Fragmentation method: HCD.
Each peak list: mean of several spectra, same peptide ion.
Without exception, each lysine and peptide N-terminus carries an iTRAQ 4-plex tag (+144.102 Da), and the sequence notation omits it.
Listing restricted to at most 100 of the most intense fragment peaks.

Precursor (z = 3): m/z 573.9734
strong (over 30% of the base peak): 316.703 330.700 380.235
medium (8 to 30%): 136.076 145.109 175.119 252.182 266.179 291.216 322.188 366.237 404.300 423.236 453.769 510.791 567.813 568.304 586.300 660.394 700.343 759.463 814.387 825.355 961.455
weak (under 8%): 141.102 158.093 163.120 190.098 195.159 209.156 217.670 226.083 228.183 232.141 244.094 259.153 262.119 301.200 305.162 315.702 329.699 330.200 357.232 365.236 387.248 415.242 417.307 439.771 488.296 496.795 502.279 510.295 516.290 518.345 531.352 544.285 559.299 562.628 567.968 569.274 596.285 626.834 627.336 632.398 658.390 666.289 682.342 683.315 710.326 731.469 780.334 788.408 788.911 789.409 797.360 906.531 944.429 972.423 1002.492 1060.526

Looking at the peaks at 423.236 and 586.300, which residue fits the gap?
Gap: 163.064 | Match: tyrosine (Y) | Residue mass: 163.063

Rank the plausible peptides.
1) KNEVFNNYTFR (99%)

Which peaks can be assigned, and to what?
  136.076 immonium Y
  145.109 intact tag
  158.093 y1-17
  175.119 y1
  209.156 b1(2+)
  226.083 internal NE-18
  244.094 internal NE
  262.119 internal FN
  266.179 b2(2+)
  305.162 y2-17
  322.188 y2
  330.700 b3(2+)
  380.235 b4(2+)
  417.307 b1
  423.236 y3
  453.769 b5(2+)
  502.279 b6-17(2+)
  510.791 b6(2+)
  531.352 b2
  559.299 b7-17(2+)
  567.813 b7(2+)
  567.968 p-18(3+)
  568.304 p-17(3+)
  569.274 y4-17
  586.300 y4
  632.398 a3
  660.394 b3
  683.315 y5-17
  700.343 y5
  731.469 a4
  759.463 b4
  797.360 y6-17
  814.387 y6
  906.531 b5
  944.429 y7-17
  961.455 y7
  1060.526 y8

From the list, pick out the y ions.
y1, y2, y3, y4, y5, y6, y7 and y8.

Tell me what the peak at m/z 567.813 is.
Identity of m/z 567.813: b7(2+) - the first 7 residues (KNEVFNN), charge 2+.

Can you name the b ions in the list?
b1, b2, b3, b4, b5, b6 and b7.